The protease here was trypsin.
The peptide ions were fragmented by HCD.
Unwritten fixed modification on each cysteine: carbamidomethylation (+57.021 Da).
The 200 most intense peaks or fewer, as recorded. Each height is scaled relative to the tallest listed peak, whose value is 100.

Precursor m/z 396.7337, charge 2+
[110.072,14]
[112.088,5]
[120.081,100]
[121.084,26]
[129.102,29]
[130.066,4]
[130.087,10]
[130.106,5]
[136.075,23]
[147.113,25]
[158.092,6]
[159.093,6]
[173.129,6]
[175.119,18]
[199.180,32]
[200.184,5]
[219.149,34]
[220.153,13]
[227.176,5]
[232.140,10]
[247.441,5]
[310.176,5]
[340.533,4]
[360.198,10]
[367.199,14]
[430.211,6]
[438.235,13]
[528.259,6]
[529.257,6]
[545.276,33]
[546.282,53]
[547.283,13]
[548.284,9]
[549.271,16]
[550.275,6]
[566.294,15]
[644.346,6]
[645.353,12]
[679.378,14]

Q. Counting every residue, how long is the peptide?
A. Peptide length = 7 residues.

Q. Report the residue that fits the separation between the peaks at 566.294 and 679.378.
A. Gap: 113.084 | Match: leucine or isoleucine (L/I) | Residue mass: 113.084

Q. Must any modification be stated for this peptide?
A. Nope.

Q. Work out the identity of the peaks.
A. 199.18: a2, 129.10: y1-18, 147.11: y1, 136.08: Y immonium, 549.27: y5-17, 566.29: y5, 679.38: y6, 367.20: y3, 438.24: y4, 130.09: y1-17, 550.28: y5-17 13C, 227.18: b2, 310.18: y2, 130.11: y1-18 13C, 200.18: a2 13C

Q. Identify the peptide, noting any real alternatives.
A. LLQAGYK
P(correct): 0.99
Alternatives: none in contention

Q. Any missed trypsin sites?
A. Zero.

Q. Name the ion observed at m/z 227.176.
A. m/z 227.176 represents b2, namely the first 2 residues (LL), charge 1+.

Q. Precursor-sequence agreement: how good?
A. Calculated m/z: 396.7343; error: -1.6 ppm.

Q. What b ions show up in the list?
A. b2.